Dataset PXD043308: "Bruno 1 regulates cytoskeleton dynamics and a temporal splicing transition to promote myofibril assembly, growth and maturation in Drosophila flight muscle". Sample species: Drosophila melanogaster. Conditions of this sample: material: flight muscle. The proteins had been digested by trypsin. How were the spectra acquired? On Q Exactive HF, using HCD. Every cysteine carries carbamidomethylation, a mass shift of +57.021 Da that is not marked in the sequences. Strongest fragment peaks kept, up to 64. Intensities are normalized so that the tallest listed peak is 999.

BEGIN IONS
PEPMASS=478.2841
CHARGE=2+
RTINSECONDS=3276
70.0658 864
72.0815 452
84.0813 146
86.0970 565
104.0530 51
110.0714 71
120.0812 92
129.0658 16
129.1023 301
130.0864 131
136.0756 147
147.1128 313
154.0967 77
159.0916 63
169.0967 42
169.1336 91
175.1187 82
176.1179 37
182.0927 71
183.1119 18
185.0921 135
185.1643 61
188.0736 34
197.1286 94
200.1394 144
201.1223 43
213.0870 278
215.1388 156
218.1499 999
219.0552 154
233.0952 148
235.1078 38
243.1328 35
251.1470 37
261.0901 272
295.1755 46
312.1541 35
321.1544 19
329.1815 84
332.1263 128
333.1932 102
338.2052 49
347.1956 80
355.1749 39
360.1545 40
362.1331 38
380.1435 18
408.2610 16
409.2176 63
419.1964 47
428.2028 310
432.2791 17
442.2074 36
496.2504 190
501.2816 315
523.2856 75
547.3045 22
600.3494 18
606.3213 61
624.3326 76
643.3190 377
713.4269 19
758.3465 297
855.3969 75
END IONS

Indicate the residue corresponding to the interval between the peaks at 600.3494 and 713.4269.
The interval measures 113.0775 and matches leucine or isoleucine (L/I), residue mass 113.0841.

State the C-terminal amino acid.
K, lysine.

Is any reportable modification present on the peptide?
No, there is none to report.

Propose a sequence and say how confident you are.
EILVPAWK (secure, 98%)

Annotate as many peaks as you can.
imm. P at 70.0658 | imm. V at 72.0815 | imm. K-NH3 at 84.0813 | imm. L/I at 86.0970 | y1-H2O at 129.1023 | y1-NH3 at 130.0864 | y1 at 147.1128 | imm. W at 159.0916 | a2 at 215.1388 | b2 at 243.1328 | y4++ at 251.1470 | y2 at 333.1932 | b3-H2O at 338.2052 | internal-PAW at 355.1749 | y4 at 501.2816 | y5 at 600.3494 | y6 at 713.4269

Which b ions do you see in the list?
b2.

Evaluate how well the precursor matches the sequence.
Error -0.2 ppm vs. calculated m/z 478.2842.

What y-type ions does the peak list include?
y1, y2, y4, y5 and y6.